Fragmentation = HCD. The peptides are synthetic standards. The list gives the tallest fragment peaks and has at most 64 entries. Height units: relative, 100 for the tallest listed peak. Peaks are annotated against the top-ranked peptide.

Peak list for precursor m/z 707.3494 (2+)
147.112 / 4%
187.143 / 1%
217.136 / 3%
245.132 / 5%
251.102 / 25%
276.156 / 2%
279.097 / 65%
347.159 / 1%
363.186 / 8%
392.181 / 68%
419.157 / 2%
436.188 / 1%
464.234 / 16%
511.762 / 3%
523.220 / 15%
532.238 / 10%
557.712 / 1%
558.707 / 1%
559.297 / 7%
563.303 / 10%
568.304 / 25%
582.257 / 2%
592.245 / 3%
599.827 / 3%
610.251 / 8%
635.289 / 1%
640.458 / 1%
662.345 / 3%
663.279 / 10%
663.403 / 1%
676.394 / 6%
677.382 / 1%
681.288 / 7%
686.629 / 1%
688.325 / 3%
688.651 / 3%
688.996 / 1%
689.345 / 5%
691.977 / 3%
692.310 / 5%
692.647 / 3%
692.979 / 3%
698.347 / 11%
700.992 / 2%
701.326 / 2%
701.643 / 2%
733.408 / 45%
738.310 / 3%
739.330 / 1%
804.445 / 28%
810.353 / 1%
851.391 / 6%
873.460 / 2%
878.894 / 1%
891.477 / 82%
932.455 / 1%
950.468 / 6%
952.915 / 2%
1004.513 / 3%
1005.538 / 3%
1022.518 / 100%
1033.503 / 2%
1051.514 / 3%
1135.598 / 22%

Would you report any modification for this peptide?
No, none.

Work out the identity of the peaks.
m/z 147.112: y1
m/z 276.156: y2
m/z 363.186: y3
m/z 464.234: y4
m/z 563.303: y5
m/z 676.394: y6
m/z 733.408: y7
m/z 804.445: y8
m/z 891.477: y9
m/z 1022.518: y10
m/z 511.762: y10++
m/z 1135.598: y11
m/z 568.304: y11++
m/z 279.097: b2
m/z 392.181: b3
m/z 523.220: b4
m/z 610.251: b5
m/z 681.288: b6
m/z 738.310: b7
m/z 851.391: b8
m/z 950.468: b9
m/z 1051.514: b10
m/z 873.460: y9-H2O
m/z 1004.513: y10-H2O
m/z 559.297: y11-H2O++
m/z 592.245: b5-H2O
m/z 663.279: b6-H2O
m/z 932.455: b9-H2O
m/z 1033.503: b10-H2O
m/z 251.102: a2
m/z 582.257: a5
m/z 698.347: p-H2O++
m/z 217.136: int IM-CO
m/z 245.132: int IM

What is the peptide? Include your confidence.
1) DYIMSAGLVTSEK (confident)

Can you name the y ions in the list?
y1, y2, y3, y4, y5, y6, y7, y8, y9, y10 and y11.

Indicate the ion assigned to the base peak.
The signal at m/z 1022.518 is annotated y10: the last 10 residues (MSAGLVTSEK), charge 1+.

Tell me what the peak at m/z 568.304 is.
m/z 568.304 is labelled y11++, which refers to the last 11 residues (IMSAGLVTSEK), charge 2+.